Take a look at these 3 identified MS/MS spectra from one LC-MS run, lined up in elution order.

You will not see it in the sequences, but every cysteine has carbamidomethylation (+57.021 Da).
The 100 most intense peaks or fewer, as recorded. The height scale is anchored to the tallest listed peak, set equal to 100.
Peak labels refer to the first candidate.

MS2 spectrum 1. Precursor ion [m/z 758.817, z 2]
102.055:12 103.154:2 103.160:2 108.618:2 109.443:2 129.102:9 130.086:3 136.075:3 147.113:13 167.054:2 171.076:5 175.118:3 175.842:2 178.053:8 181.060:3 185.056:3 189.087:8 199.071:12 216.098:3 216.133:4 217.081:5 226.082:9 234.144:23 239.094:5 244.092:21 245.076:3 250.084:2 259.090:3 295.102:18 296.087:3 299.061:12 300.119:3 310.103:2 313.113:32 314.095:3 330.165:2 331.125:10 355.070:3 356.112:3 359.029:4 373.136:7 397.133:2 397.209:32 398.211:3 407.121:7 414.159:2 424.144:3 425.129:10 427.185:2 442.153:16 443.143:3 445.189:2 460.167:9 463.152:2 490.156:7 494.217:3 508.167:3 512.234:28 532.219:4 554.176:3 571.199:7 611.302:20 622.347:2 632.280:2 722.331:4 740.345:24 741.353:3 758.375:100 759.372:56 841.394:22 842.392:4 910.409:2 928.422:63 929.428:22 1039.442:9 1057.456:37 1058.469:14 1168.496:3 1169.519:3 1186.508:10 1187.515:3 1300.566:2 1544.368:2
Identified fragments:
147.113  y1 +K
234.144  y2 +S
397.209  y3 +Y
512.234  y4 +D
611.302  y5 +V
740.345  y6 +E
841.394  y7 +T
928.422  y8 +S
1057.456  y9 +E
1186.508  y10 +E
1300.566  y11 +N
217.081  b2 +ES
331.125  b3 +N
460.167  b4 +E
129.102  y1-H2O
130.086  y1-NH3
216.133  y2-H2O
494.217  y4-H2O
722.331  y6-H2O
910.409  y8-H2O
1168.496  y10-H2O
199.071  b2-H2O
313.113  b3-H2O
314.095  b3-NH3
442.153  b4-H2O
443.143  b4-NH3
571.199  b5-H2O
102.055  a1
189.087  a2
216.098  internal NE-CO
226.082  internal NE-H2O
244.092  internal NE
259.090  internal EE
330.165  internal TEV
373.136  internal NEE
445.189  internal TEVD
136.075  imm Y
398.211  y3 13C
741.353  y6 13C
842.392  y7 13C
929.428  y8 13C
1187.515  y10 13C
Peptide call: ESNEESTEVDYSK - 99%
PTMs: none
Matched intensity: 61%
Taxon: Dictyostelium discoideum
Order not shown by the fragments: E1-S2

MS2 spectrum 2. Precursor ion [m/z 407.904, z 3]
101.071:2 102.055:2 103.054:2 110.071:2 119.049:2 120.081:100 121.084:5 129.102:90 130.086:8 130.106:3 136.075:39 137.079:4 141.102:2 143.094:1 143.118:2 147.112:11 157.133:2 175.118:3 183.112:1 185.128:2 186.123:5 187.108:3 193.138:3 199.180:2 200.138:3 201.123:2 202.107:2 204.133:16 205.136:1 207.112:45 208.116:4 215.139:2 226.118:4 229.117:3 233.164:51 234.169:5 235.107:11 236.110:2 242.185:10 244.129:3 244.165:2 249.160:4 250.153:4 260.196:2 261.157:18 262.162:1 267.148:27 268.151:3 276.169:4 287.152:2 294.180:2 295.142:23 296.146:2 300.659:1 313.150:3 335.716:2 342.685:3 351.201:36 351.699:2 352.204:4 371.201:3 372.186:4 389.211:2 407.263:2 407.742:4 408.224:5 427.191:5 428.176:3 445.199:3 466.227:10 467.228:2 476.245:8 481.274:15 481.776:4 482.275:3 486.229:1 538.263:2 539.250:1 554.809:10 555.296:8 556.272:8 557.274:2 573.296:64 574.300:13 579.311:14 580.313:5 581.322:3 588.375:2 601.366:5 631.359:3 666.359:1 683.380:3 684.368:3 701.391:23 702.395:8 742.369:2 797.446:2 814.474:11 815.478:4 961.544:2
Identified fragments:
147.112  y1 +K
389.211  y3 +QN
476.245  y4 +S
573.296  y5 +P
287.152  y5 2+
701.391  y6 +K
351.201  y6 2+
814.474  y7 +L
554.809  y9 2+ +FF
261.157  b2 +IF
961.544  b8
481.274  b8 2+
129.102  y1-H2O
130.086  y1-NH3
244.129  y2-NH3
371.201  y3-H2O
372.186  y3-NH3
556.272  y5-NH3
683.380  y6-H2O
684.368  y6-NH3
342.685  y6-NH3 2+
797.446  y7-NH3
233.164  a2
242.185  internal LK
267.148  internal FF-CO
295.142  internal FF
313.150  internal PSQ
408.224  internal FFL
427.191  internal PSQN
101.071  imm Q
120.081  imm F
121.084  imm F 13C
130.106  y1-H2O 13C
234.169  a2 13C
262.162  b2 13C
268.151  internal FF-CO 13C
296.146  internal FF 13C
351.699  y6 2+ 13C
481.776  b8 2+ 13C
482.275  b8 2+ 13C2
557.274  y5-NH3 13C
574.300  y5 13C
702.395  y6 13C
815.478  y7 13C
Peptide call: IFFLKPSQNK - 99%
PTMs: none
Matched intensity: 69%
Taxon: Dictyostelium discoideum
Order not shown by the fragments: none

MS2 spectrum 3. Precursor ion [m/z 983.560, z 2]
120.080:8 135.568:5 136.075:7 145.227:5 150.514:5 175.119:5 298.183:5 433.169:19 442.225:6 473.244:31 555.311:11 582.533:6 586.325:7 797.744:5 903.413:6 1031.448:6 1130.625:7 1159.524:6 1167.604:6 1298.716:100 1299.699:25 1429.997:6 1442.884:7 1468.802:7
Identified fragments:
175.119  y1 +R
473.244  y5
586.325  y6 +L
1130.625  y11
1298.716  y13 +PA
555.311  b6
120.080  imm F
Peptide call: ALLEAGLPAGVIQFLPGSGR - 90%
PTMs: none
Matched intensity: 56%
Taxon: Dictyostelium discoideum
Order not shown by the fragments: A1-G6, P8-A9, G10-F14, P16-G19

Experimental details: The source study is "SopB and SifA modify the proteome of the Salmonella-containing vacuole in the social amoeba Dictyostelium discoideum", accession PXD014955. Species in the dataset: Dictyostelium discoideum and Salmonella enterica subsp. enterica serovar Typhimurium str. 14028S. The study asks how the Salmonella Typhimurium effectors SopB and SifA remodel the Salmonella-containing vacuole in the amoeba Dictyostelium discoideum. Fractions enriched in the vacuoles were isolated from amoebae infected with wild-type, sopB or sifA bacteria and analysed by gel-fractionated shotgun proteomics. Sample details: fraction: gel slice 3. For digestion, trypsin was used. Acquisition details: instrument Q Exactive, fragmentation HCD.